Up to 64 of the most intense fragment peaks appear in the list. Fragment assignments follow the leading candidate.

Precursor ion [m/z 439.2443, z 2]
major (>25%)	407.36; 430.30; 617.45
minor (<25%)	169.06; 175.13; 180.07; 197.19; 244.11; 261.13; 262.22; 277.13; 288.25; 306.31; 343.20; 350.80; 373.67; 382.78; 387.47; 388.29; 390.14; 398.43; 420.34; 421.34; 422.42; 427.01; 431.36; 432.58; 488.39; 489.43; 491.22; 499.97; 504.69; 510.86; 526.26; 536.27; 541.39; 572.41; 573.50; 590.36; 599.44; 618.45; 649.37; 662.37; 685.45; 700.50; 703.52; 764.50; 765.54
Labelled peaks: y1 (175.13) | b2 (261.13) | y2 (288.25) | y6++ (382.78) | b3 (390.14) | precursor-H2O++ (430.30) | y4 (488.39) | y4 isotope (489.43) | b4 (491.22) | b5 (590.36) | y5-H2O (599.44) | y5 (617.45) | y5 isotope (618.45) | y6 (764.50) | y6 isotope (765.54)
Candidate: IM(+15.99)ETVLR
Probability: 0.99
Other candidates: -
Mods: oxidation on M2; Chemical formula: C37H68N10O12S; Precursor error: +0.2 ppm; Explained intensity: 66%; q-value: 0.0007; Protein match: Oxaloacetate decarboxylase, alpha subunit (SAMN02745229_02299, A0A1M5ZJA4); Position in protein: 11-17; Observed mass: 876.474 Da; Order taken from the database: none

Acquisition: Proteolysis: trypsin. Precursors were fragmented using CID. Fragment m/z values are accurate only to about 0.5.